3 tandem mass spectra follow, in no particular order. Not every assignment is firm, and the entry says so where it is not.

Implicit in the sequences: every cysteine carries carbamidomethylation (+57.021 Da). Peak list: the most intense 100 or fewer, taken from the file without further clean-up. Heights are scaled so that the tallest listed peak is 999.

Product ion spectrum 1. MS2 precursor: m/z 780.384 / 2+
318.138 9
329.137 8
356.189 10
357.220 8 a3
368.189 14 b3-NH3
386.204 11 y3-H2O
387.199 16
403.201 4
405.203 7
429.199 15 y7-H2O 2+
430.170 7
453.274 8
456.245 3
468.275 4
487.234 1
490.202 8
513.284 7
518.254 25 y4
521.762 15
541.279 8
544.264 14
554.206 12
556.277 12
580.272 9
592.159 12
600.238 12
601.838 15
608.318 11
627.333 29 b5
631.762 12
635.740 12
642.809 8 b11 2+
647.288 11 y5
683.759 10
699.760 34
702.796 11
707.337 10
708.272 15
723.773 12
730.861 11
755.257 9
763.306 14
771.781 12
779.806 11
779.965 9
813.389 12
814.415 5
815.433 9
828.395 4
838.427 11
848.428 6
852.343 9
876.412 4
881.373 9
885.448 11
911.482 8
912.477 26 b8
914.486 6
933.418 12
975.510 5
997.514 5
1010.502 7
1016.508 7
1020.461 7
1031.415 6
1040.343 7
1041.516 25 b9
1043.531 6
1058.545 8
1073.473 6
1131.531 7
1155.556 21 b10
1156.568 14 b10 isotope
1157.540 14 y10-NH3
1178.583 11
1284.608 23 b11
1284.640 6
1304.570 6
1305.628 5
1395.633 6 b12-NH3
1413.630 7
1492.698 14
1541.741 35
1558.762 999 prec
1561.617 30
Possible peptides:
1) VRELEGEVENEQK isolated at M+1	toss-up, 60%
2) VRELEGEVENEQ[Deamidated]K	long shot, 5%
3) none of these	long shot, 35%
A deamidated peptide is hard to tell from a heavier isotope of the unmodified one.
Observed mass: 1558.753 Da (M+1 peak)

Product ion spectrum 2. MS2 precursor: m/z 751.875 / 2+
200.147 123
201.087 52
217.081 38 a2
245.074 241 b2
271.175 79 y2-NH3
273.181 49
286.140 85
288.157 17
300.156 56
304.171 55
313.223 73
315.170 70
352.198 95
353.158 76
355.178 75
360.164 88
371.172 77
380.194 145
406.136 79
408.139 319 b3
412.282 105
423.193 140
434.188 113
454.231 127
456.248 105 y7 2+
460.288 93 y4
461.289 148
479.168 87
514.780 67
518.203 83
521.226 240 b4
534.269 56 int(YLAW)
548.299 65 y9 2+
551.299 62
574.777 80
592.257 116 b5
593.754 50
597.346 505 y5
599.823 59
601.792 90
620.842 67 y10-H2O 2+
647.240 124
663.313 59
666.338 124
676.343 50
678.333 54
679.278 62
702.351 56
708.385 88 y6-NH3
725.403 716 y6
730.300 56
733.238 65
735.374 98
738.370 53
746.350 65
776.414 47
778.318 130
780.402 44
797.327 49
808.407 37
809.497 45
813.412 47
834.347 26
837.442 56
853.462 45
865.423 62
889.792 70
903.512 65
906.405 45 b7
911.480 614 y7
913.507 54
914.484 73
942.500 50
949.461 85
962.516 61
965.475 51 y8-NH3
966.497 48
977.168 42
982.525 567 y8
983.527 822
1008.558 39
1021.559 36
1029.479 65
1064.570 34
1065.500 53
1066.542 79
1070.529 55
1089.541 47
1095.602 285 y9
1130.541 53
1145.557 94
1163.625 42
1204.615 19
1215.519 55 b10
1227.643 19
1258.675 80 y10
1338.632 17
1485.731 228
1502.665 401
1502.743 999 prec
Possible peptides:
1) DEYLAWQHTALR	near certain, 99%
Theoretical neutral mass: 1501.7314 Da
Observed mass: 1501.735 Da

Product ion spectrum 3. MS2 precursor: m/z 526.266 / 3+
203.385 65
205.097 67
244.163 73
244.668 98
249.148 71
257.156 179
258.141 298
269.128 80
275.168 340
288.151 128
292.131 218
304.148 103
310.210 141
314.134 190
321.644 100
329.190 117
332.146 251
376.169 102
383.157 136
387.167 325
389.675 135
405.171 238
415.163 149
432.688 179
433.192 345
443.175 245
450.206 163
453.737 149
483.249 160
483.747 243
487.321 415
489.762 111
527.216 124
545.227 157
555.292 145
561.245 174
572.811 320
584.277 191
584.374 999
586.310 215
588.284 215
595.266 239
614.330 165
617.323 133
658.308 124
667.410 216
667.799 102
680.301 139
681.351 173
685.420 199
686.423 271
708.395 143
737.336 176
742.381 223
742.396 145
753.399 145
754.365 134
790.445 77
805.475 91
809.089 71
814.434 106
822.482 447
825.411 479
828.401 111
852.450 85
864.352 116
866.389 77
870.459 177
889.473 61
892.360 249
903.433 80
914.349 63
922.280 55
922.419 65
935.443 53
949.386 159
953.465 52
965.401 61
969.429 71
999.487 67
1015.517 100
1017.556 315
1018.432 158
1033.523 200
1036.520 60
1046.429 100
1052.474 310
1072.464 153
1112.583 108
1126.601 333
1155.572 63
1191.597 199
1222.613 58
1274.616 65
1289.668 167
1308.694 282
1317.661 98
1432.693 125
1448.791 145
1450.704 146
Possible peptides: not identified
Observed mass: 1575.776 Da

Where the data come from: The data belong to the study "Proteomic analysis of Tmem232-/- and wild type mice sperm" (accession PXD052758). Sample origin: Mus musculus. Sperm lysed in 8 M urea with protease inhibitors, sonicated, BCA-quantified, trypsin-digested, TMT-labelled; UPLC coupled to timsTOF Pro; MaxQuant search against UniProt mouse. Proteins were subjected to digestion with trypsin. MS/MS acquired on timsTOF Pro. Where isotope peaks gave a fragment's charge, it was converted to its singly charged m/z.